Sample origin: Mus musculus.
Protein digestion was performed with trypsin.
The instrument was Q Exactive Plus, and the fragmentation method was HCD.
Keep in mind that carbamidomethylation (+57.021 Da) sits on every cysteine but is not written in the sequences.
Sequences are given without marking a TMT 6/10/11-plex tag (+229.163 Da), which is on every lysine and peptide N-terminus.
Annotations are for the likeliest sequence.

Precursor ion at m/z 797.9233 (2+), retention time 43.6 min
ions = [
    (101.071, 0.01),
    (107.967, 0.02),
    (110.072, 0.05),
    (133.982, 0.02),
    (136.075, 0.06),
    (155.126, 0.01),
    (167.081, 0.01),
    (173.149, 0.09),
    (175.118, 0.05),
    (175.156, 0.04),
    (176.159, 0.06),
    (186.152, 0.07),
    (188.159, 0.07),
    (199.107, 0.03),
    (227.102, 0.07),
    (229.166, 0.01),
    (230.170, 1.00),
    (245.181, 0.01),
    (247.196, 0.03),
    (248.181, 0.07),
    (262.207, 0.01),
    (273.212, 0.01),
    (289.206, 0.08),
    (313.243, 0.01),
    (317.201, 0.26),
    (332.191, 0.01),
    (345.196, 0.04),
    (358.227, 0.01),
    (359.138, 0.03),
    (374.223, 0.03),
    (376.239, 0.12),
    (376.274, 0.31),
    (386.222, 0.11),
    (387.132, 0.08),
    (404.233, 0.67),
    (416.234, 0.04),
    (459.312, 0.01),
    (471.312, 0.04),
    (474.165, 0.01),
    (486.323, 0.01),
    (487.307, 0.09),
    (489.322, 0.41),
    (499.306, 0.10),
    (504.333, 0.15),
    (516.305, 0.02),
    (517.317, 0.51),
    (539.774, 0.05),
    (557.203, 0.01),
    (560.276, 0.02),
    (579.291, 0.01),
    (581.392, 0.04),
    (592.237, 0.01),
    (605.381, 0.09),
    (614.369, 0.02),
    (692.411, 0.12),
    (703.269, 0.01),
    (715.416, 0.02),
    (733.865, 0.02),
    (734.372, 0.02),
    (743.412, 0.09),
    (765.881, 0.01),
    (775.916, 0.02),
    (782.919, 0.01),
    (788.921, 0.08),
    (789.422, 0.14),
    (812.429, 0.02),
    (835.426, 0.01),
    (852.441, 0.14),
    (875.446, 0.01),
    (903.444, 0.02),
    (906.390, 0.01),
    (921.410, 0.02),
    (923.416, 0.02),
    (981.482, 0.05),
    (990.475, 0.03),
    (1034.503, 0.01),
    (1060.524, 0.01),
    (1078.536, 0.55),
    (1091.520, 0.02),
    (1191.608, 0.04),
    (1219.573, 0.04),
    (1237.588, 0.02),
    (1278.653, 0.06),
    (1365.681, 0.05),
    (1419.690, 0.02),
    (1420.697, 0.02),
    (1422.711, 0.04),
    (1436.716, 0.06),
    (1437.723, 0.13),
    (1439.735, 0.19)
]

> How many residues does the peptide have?
10 residues in total.

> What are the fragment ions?
y1 +K 376.27
y2 +Q 504.33
y3 +T 605.38
y4 +S 692.41
y5 +C 852.44
y6 +E 981.48
y7 +P 1078.54
y7^2 539.77
y9 +SL 1278.65
b1 +S 317.20
b2 +S 404.23
b3 +L 517.32
b4 +P 614.37
b5 +E 743.41
b6 +C 903.44
b7 +S 990.48
b8 +T 1091.52
b9 +Q 1219.57
y2-H2O 486.32
y2-NH3 487.31
y7-H2O 1060.52
b2-H2O 386.22
b3-H2O 499.31
a1 289.21
a2 376.24
a3 489.32
a5 715.42
a6 875.45
precursor-H2O^2 788.92
int. PE-CO 199.11
int. PE 227.10
int. PEC 387.13
int. PECS 474.17
int. PECSTQ 703.27
imm(Q) 101.07
cleaved tag 230.17
precursor-H2O^2 iso1 789.42

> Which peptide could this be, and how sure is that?
SSLPECSTQK
Probability: 99%

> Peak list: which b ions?
b1, b2, b3, b4, b5, b6, b7, b8 and b9.

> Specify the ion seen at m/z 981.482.
The peak at m/z 981.482 is the ion y6, which here means the last 6 residues (ECSTQK), charge 1+.

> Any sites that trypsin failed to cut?
There are none.